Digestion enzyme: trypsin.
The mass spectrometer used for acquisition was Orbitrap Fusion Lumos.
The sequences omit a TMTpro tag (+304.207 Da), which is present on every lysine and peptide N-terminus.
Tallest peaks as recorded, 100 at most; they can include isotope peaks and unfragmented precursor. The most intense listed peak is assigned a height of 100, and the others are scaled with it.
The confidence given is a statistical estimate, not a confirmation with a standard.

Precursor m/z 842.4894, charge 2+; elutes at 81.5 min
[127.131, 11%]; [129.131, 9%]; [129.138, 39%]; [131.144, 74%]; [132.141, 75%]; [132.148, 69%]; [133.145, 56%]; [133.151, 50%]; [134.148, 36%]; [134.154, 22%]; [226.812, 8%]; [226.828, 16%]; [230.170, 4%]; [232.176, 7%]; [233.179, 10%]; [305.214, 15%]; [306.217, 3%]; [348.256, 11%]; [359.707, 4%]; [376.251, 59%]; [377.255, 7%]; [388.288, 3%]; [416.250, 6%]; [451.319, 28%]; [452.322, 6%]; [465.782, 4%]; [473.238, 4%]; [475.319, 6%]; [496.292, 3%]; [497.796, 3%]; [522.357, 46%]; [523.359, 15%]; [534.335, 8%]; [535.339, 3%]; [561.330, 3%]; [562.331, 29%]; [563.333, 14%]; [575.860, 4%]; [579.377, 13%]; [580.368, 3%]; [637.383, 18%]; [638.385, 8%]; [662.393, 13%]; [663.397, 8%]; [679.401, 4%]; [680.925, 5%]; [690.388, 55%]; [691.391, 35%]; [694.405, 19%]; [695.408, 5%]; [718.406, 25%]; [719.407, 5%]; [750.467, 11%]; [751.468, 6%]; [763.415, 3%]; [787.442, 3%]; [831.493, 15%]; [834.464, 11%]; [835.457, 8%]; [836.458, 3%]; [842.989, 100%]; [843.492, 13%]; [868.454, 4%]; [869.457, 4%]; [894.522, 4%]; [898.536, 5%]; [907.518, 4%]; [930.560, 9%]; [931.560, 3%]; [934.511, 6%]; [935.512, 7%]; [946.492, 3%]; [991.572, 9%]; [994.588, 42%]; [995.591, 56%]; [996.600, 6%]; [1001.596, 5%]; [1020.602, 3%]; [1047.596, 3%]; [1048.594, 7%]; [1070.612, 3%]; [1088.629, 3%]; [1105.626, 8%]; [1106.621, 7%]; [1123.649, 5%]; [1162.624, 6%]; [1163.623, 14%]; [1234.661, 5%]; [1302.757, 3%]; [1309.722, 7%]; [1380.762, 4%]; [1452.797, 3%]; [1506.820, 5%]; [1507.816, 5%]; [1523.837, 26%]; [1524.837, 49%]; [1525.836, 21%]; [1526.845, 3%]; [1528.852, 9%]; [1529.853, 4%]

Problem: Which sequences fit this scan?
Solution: AWQPFLDAK
Confidence: secure, 99%

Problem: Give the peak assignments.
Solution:
m/z 132.141: reporter ion
m/z 131.144: reporter ion
m/z 132.148: reporter ion
m/z 376.251: b1
m/z 133.145: reporter ion
m/z 690.388: b3
m/z 133.151: reporter ion
m/z 522.357: y2
m/z 994.588: y6
m/z 129.138: reporter ion
m/z 134.148: reporter ion
m/z 691.391: b3 iso1
m/z 562.331: b2
m/z 451.319: y1
m/z 134.154: reporter ion
m/z 637.383: y3
m/z 305.214: whole tag
m/z 523.359: y2 iso1
m/z 563.333: b2 iso1
m/z 662.393: a3
m/z 348.256: a1
m/z 127.131: reporter ion
m/z 750.467: y4
m/z 129.131: reporter ion
m/z 1105.626: y7-NH3
m/z 534.335: a2
m/z 638.385: y3 iso1
m/z 663.397: a3 iso1
m/z 1106.621: y7-NH3 iso1
m/z 377.255: b1 iso1
m/z 935.512: b5 iso1
m/z 934.511: b5
m/z 1162.624: b7
m/z 452.322: y1 iso1
m/z 751.468: y4 iso1
m/z 473.238: internal-PFLD
m/z 535.339: a2 iso1
m/z 1047.596: b6
m/z 787.442: b4
m/z 497.796: y6²⁺
m/z 306.217: whole tag iso1
Likely interfering peptide: AVQDLVASLM[+15.9949]TSPSINGAK, charge 3, m/z 842.81; its peaks: b2 475.319, y3 579.377, b4 718.406, b5 831.493, b6 930.560, b7 1001.596, b8 1088.629